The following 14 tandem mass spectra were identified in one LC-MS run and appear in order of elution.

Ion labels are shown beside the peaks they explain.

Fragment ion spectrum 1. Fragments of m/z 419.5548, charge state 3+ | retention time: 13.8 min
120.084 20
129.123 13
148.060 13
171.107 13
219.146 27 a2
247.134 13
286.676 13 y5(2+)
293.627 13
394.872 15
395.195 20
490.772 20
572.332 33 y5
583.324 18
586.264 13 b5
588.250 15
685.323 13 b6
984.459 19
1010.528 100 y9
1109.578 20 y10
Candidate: FVDSHVPAEKK 90%
Modified residues: none

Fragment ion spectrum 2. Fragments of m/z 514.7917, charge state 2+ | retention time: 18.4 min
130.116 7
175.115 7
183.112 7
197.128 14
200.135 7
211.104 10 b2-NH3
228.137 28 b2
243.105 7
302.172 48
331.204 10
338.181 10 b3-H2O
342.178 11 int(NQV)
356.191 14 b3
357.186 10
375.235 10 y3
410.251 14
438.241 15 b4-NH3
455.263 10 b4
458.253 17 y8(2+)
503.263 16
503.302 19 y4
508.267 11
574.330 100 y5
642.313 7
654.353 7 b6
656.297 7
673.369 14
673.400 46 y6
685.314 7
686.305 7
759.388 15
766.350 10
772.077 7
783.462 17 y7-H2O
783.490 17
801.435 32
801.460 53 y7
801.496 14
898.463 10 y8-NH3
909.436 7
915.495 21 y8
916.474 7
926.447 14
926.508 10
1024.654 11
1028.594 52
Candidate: LNQVAQSLR 99%
Modified residues: none | Protein: valine--tRNA ligase (T265_13748, A0A074ZWH8)

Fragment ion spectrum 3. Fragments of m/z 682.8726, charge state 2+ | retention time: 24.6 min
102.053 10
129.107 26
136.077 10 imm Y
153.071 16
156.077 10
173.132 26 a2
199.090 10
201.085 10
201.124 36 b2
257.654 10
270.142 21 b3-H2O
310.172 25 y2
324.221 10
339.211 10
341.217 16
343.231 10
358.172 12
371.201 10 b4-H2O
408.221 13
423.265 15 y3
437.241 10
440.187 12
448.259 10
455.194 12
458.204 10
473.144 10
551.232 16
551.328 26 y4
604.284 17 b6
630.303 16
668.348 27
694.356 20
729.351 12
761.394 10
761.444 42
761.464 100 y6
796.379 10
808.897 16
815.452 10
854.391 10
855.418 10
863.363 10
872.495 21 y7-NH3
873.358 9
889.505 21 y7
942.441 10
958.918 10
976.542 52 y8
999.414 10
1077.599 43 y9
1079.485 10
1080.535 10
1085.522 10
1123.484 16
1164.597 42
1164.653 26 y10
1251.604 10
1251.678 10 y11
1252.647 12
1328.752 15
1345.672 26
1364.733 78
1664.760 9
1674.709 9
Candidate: LSSTSQPIQLYK 99%
Modified residues: none

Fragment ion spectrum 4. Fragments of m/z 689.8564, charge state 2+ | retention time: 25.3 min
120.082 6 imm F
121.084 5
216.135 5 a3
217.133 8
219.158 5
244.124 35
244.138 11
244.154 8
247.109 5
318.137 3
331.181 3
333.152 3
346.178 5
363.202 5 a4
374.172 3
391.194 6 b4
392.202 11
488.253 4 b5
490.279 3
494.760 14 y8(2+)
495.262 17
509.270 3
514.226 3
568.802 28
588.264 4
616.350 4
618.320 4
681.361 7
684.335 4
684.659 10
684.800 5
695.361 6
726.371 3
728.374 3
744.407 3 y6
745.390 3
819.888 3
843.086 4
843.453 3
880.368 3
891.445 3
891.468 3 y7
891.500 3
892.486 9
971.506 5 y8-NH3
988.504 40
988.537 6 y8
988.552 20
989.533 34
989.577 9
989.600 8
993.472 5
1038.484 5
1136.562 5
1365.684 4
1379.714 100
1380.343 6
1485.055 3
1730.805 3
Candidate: SGVFPFESQRPK 90%
Modified residues: none

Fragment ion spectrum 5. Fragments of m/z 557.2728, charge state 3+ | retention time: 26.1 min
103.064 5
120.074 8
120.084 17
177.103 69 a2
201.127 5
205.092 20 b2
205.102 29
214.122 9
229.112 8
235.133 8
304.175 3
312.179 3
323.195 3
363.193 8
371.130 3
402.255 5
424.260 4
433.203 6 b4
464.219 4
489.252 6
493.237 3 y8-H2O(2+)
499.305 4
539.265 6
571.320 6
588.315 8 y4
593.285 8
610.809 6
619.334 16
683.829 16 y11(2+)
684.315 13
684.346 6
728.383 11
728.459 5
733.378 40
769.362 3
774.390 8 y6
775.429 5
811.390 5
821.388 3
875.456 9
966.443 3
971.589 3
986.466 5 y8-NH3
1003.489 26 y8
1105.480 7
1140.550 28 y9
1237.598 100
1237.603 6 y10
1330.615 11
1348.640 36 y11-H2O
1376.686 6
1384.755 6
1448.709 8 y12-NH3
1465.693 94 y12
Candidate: GFVEPHQTEGWLNR 99%
Modified residues: none

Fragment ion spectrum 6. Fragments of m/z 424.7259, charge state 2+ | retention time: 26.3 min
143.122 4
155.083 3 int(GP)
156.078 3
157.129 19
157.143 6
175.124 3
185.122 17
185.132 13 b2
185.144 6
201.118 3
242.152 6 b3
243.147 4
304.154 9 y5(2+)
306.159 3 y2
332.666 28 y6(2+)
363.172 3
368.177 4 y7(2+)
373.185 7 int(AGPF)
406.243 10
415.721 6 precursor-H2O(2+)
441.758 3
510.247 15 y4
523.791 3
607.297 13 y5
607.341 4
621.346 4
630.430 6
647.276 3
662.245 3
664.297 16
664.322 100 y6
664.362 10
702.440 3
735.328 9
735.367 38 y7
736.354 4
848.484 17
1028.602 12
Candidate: LAGPFGMR 99%
Modified residues: none

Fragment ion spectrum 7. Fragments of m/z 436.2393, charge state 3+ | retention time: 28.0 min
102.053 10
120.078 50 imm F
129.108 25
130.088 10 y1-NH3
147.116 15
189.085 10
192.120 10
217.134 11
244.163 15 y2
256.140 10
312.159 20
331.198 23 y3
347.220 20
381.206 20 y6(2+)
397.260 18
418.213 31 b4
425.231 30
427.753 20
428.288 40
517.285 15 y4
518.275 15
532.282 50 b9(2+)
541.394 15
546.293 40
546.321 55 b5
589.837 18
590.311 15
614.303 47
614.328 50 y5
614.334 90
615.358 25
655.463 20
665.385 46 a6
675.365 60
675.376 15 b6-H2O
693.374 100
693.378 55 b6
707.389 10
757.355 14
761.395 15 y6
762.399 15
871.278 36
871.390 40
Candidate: GRGFKFPWSPK 99%
Modified residues: none | Protein: Uncharacterized protein (X801_07265, A0A1S8WR48)

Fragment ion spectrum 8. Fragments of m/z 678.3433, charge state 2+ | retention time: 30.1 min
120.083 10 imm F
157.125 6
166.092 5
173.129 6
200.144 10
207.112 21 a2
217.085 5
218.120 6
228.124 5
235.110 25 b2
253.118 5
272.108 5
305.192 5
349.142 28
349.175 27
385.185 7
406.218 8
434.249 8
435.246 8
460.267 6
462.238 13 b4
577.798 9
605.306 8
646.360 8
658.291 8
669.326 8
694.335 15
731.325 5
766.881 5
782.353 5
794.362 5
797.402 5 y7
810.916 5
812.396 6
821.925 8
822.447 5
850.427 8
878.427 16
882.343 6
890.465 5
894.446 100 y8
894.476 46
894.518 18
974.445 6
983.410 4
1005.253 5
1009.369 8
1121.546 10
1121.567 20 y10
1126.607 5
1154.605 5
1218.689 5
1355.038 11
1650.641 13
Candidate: SFNIPYVETSAK 90%
Modified residues: none

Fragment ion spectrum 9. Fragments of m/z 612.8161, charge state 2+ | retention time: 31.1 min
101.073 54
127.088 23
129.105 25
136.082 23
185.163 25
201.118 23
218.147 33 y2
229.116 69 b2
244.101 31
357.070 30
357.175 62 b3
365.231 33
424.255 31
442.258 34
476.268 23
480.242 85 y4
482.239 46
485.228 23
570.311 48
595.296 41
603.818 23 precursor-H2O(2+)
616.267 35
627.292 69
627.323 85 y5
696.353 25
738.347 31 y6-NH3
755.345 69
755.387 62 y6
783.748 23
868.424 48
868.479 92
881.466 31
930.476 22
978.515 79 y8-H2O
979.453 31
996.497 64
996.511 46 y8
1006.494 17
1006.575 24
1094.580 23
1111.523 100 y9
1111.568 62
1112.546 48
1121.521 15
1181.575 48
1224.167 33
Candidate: IDQLQFDFAK 99%
Modified residues: none | Protein: EF-hand domain-containing protein (T265_07209, A0A075AC94)

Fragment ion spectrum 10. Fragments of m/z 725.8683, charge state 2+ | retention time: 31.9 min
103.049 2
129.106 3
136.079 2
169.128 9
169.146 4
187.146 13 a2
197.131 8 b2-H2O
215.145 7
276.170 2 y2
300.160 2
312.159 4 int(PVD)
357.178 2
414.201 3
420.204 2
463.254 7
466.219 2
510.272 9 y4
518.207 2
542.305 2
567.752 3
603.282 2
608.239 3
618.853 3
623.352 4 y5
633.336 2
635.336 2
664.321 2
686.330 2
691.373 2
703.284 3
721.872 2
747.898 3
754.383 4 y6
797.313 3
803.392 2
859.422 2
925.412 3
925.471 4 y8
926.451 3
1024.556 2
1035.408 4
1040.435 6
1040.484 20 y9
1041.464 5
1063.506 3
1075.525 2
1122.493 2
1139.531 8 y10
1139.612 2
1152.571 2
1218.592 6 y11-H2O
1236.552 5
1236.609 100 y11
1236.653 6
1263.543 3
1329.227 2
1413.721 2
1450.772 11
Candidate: TLPVDGNMISFTR 99%
Modified residues: none | Protein: Aldehyde dehydrogenase domain-containing protein (T265_15779, A0A074Z068)

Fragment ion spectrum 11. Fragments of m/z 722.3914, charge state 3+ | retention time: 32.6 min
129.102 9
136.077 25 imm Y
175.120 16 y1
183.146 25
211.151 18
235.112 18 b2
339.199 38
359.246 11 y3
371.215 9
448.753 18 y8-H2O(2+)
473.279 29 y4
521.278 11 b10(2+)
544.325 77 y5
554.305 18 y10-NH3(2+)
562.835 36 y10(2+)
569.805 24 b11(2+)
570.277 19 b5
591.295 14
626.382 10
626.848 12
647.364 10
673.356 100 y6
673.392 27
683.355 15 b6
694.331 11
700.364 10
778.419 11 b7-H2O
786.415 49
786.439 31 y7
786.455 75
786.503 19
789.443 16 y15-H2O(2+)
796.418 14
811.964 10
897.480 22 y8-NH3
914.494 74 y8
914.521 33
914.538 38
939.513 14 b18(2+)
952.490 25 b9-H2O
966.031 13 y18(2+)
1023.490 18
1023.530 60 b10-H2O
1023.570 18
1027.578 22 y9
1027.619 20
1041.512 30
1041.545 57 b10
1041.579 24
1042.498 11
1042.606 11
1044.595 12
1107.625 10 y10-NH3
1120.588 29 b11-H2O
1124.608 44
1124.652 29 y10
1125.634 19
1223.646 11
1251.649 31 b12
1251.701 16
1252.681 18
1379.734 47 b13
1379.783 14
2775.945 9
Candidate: AYTPHLLSSAPIQLEANAIR 99%
Modified residues: none

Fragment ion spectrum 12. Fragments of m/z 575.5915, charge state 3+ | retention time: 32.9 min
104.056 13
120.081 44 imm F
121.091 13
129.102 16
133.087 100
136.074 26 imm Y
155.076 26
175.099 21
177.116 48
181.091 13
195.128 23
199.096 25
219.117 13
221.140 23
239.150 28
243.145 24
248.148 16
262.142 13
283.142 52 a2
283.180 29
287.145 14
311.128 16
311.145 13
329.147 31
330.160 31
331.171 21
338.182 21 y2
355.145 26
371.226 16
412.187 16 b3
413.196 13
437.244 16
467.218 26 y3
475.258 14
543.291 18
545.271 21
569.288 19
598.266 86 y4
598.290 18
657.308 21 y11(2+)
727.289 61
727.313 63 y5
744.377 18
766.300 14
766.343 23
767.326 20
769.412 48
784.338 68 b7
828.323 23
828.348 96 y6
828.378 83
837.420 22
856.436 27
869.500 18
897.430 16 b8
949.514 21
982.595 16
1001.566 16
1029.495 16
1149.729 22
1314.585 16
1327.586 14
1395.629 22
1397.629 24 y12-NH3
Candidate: FYTPGMSITEMEYR 99%
Modified residues: none

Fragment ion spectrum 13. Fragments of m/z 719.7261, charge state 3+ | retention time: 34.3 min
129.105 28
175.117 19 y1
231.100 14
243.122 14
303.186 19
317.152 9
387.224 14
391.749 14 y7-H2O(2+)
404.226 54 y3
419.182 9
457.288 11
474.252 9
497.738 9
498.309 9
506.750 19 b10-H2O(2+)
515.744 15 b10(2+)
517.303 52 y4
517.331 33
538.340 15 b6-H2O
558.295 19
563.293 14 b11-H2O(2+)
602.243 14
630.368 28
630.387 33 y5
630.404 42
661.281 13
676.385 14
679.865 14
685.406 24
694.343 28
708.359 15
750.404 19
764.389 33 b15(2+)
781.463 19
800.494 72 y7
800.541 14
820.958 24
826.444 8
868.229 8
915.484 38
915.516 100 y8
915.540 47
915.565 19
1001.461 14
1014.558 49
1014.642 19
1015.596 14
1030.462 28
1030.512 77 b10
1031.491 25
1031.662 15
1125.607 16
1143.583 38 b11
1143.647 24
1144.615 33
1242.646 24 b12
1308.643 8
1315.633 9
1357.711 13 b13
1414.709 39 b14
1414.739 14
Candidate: KLGGTVEDTELVDGLILTQR 90%
Modified residues: none

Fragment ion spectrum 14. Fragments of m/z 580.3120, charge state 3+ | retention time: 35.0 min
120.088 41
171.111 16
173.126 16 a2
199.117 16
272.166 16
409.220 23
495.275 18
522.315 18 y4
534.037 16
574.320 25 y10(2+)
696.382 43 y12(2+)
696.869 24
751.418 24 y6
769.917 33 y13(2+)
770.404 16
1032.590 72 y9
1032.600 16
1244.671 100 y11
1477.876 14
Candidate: SLFFPDPAITQLHPR 99%
Modified residues: none | Protein: Glutamate-cysteine ligase, catalytic subunit (X801_10439, A0A1S8WH66)

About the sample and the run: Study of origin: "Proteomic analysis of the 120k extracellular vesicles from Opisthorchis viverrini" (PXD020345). The biological source of the sample is Opisthorchis viverrini. The study characterises the proteome of purified 120k extracellular vesicles secreted by adult Opisthorchis viverrini liver flukes. The vesicles were split by sequential extraction into surface peptides released by trypsin shaving, intravesicular cargo proteins and membrane proteins. Cargo and membrane proteins were each run on a gel and cut into five slices. The sample: material: 120k extracellular vesicles from adult worm excretory/secretory products; medium: RPMI 1640 with 1% glucose; extract: surface peptides (trypsin shaving). Digestion: trypsin. Measured on TripleTOF 6600.